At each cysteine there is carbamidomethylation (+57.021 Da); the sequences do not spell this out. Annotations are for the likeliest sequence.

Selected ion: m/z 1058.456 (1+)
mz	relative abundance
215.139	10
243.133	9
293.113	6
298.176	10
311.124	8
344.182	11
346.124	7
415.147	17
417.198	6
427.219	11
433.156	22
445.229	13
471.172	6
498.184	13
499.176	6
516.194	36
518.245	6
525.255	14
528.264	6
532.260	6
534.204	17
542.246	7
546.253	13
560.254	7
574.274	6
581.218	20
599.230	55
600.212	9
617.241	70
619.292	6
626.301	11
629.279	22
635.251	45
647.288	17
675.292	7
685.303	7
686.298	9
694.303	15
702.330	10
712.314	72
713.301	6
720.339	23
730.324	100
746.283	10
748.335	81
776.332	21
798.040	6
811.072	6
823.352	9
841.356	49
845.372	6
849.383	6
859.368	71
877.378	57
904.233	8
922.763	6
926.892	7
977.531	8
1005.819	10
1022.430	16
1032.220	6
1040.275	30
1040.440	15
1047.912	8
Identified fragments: 215.139 int(TL); 243.133 int(LE); 293.113 y2-H2O; 311.124 y2; 344.182 int(TLE); 346.124 int(DET); 415.147 b4-H2O; 433.156 b4; 445.229 int(ETTL); 516.194 b5-H2O; 525.255 y4; 534.204 b5; 617.241 b6-H2O; 626.301 y5; 635.251 b6; 720.339 a7; 730.324 b7-H2O; 748.335 b7; 849.383 a8; 859.368 b8-H2O; 877.378 b8; 1040.440 p-H2O
Top hit: TSDETTLEY
ID confidence: 0.99
Chemical formula: C44H67N9O21; Theoretical neutral mass: 1057.4452 Da; Protein match: Protein ELYS (AHCTF1, Q8WYP5); Taxon: Homo sapiens; Precursor neutral mass: 1057.449 Da; Stretches of unproven order: T1-E4

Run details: Species sampled: Homo sapiens. Recorded for this sample: strain: A375; material: melanoma cells; genotype: wild type; extract: MHC class I immunopeptides (mild acid elution); method: Orbitrap Astral, data dependent acquisition. Sample preparation did not include digestion with a protease. Method used for fragmentation: HCD.